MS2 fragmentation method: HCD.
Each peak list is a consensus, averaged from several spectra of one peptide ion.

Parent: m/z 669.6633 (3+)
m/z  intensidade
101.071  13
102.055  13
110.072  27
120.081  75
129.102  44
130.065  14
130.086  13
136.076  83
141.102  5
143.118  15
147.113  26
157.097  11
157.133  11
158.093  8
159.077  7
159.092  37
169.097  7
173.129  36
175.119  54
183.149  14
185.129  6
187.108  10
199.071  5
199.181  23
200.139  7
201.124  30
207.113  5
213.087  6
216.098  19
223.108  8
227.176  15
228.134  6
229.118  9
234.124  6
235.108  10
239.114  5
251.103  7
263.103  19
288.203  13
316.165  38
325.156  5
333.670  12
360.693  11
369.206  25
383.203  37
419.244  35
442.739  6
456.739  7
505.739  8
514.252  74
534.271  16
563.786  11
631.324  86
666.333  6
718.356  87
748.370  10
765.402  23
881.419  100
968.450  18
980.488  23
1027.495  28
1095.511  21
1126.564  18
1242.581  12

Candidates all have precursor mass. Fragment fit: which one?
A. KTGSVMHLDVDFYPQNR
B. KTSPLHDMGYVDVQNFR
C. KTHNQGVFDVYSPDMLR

Answer: C
The counts of b and y ions that match are 1 for A, 2 for B and 20 for C.

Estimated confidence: near certain
Interpreted peaks: y1 (175.119), y2 (288.203), y3 (419.244), y4 (534.271), y5 (631.324), y5++ (316.165), y6 (718.356), y7 (881.419), y8 (980.488), y9 (1095.511), y10 (1242.581), b6 (666.333), b6++ (333.670), b7 (765.402), b7++ (383.203), b8++ (456.739), b9 (1027.495), b9++ (514.252), b10 (1126.564), b10++ (563.786), y1-NH3 (158.093), b6-NH3++ (325.156), b7-NH3 (748.370), b9-NH3++ (505.739), int GV-CO (129.102), int GV (157.097), int PD (213.087), int YS-CO (223.108), int FD-CO (235.108), int TH (239.114), int YS (251.103), int FD (263.103), immonium Q (101.071), immonium H (110.072), immonium F (120.081), immonium Y (136.076)